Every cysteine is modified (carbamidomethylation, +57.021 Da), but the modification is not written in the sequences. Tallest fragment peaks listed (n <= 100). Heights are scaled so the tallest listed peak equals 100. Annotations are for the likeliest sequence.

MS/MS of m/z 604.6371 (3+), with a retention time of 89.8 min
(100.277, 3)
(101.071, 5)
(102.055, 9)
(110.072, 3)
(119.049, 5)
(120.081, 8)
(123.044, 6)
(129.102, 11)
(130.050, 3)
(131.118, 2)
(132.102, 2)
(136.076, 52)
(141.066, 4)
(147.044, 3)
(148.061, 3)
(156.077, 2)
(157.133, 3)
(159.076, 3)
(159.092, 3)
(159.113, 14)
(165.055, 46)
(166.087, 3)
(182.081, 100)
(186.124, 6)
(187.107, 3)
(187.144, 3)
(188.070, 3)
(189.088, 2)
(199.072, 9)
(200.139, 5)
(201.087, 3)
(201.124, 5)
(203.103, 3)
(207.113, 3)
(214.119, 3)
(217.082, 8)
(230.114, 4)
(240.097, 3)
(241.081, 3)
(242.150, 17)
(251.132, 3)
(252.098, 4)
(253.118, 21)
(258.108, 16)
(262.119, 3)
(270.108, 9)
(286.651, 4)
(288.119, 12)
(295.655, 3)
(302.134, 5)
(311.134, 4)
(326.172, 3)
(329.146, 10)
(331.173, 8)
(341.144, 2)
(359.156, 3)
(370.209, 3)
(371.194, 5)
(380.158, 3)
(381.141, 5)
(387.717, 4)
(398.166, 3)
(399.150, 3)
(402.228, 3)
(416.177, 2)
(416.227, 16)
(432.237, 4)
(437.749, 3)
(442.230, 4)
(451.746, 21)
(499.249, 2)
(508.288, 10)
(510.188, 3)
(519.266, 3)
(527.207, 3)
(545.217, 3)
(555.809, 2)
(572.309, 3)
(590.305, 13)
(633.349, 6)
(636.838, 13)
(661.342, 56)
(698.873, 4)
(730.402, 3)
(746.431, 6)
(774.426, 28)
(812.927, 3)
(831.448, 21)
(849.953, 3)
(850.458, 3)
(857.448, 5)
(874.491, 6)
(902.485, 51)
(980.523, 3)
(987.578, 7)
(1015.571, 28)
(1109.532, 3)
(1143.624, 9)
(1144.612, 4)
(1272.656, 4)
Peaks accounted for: 182.081 [y1] | 661.342 [b6] | 136.076 [Y immonium] | 902.485 [b9] | 1015.571 [b10] | 774.426 [b7] | 451.746 [b9 2+] | 831.448 [b8] | 253.118 [y2] | 242.150 [internal LQ] | 258.108 [internal QE] | 416.227 [b8 2+] | 590.305 [b5] | 636.838 [b12 2+] | 288.119 [internal EAS] | 329.146 [internal QEA] | 508.288 [b10 2+] | 102.055 [E immonium] | 270.108 [internal EAS-H2O] | 199.072 [internal SE-H2O] | 1143.624 [b11] | 120.081 [F immonium] | 217.082 [internal SE] | 331.173 [b6 2+] | 987.578 [a10] | 633.349 [a6] | 746.431 [a7] | 874.491 [a9] | 101.071 [Q immonium] | 371.194 [internal LQE] | 432.237 [b3] | 141.066 [internal SA-H2O] | 311.134 [internal QEA-H2O] | 387.717 [b7 2+] | 442.230 [internal ALQE] | 230.114 [internal SAA] | 286.651 [b5-H2O 2+] | 201.087 [internal EA] | 295.655 [b5 2+] | 370.209 [internal GALQ] | 159.076 [internal SA] | 359.156 [internal ASEA] | 251.132 [b4-H2O 2+] | 519.266 [b4] | 240.097 [internal QE-H2O] | 416.177 [internal QEAS] | 189.088 [internal SE-CO]
Best match: RFQSAAIGALQEASEAY
Estimated confidence: 0.99
Modifications: none | Theoretical neutral mass: 1810.8850 Da | Explained intensity: 73% | Bond coverage: 12 of 16 | Observed mass: 1810.889 Da | Order not fixed by the main ion series: R1-Q3, A13-E15

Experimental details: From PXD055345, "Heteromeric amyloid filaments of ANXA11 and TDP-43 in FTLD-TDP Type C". Species sampled: Homo sapiens. Recorded for this sample: material: prefrontal cortex, sarkosyl-insoluble filament extract; clinical group: FTLD-TDP type C; extract: sarkosyl-insoluble, chymotrypsin digest; fraction: 3. The peptides result from digestion with chymotrypsin. Precursors were fragmented using HCD; instrument: Q Exactive Plus.